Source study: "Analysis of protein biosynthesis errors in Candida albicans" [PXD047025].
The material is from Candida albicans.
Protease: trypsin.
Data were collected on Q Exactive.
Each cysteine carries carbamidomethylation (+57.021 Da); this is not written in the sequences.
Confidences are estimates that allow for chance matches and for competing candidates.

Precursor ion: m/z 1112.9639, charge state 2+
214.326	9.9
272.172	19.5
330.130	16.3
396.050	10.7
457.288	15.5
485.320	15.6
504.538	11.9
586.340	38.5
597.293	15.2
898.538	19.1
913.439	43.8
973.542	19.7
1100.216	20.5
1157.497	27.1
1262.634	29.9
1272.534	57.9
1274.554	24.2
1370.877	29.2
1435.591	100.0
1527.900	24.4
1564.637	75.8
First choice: AM(ox)AEELEYDDEPDDEGKPR
Match confidence: probable
Chemical formula: C91H137N23O40S | Precursor error: +0.8 ppm | Matched intensity: 57% | Bonds covered: 7 of 18 | Protein match: Cytochrome b-c1 complex catalytic subunit, mitochondrial (CYT1, A0A1D8PHA3) | Location: 108-126 | Species: Candida albicans
Assignments:
y2: 272.17
y4: 457.29
y8: 913.44
y10: 1157.50
y11: 1272.53
y12: 1435.59
y13: 1564.64
internal AEE: 330.13